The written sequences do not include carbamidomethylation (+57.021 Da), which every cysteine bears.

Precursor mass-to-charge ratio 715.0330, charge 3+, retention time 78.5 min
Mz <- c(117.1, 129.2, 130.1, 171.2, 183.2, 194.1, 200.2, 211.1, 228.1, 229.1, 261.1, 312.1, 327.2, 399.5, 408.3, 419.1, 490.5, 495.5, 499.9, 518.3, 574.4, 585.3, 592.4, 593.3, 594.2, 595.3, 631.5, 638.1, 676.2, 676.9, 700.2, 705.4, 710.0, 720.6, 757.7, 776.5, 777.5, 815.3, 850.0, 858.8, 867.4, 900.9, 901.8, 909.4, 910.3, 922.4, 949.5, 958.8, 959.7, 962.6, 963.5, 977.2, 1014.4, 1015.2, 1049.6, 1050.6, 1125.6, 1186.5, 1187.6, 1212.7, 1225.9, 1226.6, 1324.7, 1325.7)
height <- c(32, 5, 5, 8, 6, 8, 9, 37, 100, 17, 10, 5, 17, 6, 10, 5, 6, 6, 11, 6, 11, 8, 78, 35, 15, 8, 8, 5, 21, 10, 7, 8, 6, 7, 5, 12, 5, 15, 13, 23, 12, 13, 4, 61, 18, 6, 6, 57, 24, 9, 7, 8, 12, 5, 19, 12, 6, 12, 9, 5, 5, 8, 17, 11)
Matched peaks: 261.1 y3+ +GGK; 408.3 y4+ +F; 592.4 y6+ +PS; 705.4 y7+ +I; 962.6 y9+ +WA; 1049.6 y10+ +S; 1186.5 y11+ +H; 700.2 y13++ +VI; 757.7 y14++ +D; 815.3 y15++ +D; 858.8 y16++ +S; 909.4 y17++ +T; 958.8 y18++ +V; 228.1 b2+ +VQ; 327.2 b3+ +V; 130.1 y1-NH3+; 574.4 y6-H2O+; 949.5 y18-H2O++; 211.1 b2-NH3+; 200.2 a2+; 776.5 b14++ or y8+; 593.3 y6+ 13C; 963.5 y9+ 13C; 1050.6 y10+ 13C; 1187.6 y11+ 13C
Sequence: VQVTSDDVIHSWAIPSFGGK, 99%
Chemical formula: C97H147N25O30 | Intensity explained: 60% | From protein: Cytochrome c oxidase subunit 2 (Mchl_3587, B7KVJ9) | Position in protein: 188-207 | Order taken from the database: V1-Q2, V8-I9, W12-A13, P15-S16, G18-K20

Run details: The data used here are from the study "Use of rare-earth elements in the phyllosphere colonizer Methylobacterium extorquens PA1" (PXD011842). Source species: Methylorubrum extorquens PA1. The sample: strain: PA1; material: bacterial cells. Protein digestion was performed with trypsin. Fragmentation by HCD; spectra measured on Orbitrap Fusion. Fragments were measured at unit resolution, so match them within 0.5 m/z.